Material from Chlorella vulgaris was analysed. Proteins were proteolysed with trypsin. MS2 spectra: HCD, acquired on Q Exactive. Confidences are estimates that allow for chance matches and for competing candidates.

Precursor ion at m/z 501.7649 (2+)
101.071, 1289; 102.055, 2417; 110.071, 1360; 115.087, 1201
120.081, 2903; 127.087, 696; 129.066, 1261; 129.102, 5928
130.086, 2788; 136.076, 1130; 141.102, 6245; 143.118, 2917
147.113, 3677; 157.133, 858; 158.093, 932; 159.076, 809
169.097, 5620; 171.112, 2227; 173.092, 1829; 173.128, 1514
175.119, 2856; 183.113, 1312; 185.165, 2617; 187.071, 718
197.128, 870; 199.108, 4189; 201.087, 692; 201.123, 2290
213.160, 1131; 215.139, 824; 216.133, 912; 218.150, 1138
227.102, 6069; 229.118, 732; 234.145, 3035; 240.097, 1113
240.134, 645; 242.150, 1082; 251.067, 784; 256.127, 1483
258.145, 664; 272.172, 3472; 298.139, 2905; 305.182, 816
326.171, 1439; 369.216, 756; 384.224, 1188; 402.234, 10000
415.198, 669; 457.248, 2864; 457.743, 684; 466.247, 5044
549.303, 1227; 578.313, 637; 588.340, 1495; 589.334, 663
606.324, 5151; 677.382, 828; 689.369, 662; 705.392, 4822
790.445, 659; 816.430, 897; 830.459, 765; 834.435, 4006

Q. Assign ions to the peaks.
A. 147.113 -> y1 | 234.145 -> y2 | 305.182 -> y3 | 402.234 -> y4 | 549.303 -> y5 | 606.324 -> y6 | 705.392 -> y7 | 834.435 -> y8 | 466.247 -> y9++ | 169.097 -> b2 | 298.139 -> b3 | 129.102 -> y1-H2O | 130.086 -> y1-NH3 | 216.133 -> y2-H2O | 384.224 -> y4-H2O | 816.430 -> y8-H2O | 141.102 -> a2 | 159.076 -> AS internal | 199.108 -> PE-CO internal | 201.123 -> EV-CO internal | 227.102 -> PE internal | 229.118 -> EV internal | 256.127 -> PAS internal | 326.171 -> PEV internal | 102.055 -> imm(E) | 120.081 -> imm(F)

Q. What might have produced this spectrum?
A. APEVGFPASK, 99%

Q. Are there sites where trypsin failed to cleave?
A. No missed cleavages.